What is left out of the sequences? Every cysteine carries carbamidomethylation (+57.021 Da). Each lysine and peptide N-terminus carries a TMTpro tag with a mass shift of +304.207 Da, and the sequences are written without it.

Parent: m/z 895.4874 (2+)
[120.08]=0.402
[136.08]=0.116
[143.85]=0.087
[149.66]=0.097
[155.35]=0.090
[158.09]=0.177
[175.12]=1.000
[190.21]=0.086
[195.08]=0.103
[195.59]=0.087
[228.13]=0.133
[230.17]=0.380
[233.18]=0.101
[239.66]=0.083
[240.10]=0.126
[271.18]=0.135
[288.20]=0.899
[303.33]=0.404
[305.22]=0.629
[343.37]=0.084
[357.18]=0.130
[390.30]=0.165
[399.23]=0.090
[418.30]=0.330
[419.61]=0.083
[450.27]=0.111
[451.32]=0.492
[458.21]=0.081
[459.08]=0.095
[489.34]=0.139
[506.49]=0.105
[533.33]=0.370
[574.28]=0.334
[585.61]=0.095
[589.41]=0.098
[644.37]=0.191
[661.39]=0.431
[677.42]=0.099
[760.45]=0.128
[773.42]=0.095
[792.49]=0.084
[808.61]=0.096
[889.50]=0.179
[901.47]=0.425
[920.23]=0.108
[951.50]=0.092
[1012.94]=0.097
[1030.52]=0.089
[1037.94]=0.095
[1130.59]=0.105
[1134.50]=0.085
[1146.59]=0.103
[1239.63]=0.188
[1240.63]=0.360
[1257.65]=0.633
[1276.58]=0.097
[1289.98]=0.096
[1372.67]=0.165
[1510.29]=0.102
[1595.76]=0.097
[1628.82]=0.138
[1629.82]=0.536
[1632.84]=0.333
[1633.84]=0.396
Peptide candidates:
  LDQVEQELNELR	99%
Modified residues: only the fixed ones
Molecular formula: C70[13C]7H129N19[15N]2O27
Calculated monoisotopic mass: 1788.9542 Da
Error: +3.4 ppm
Bonds covered: 9 of 11
Precursor neutral mass: 1788.960 Da
Ions assigned: 175.12 (y1) | 288.20 (y2) | 644.37 (y5) | 773.42 (y6) | 901.47 (y7) | 1030.52 (y8) | 1257.65 (y10) | 1372.67 (y11) | 418.30 (b1) | 533.33 (b2) | 661.39 (b3) | 760.45 (b4) | 889.50 (b5) | 1146.59 (b7) | 158.09 (y1-17) | 271.18 (y2-17) | 399.23 (y3-18) | 1239.63 (y10-18) | 1240.63 (y10-17) | 390.30 (a1) | 228.13 (int. QV) | 357.18 (int. QVE) | 305.22 (cleaved tag)

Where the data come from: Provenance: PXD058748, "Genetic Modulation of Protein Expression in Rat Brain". The sample is from Rattus norvegicus. Experimental condition: material: whole brain. Digested with trypsin. Fragmentation: HCD; instrument: Orbitrap Fusion.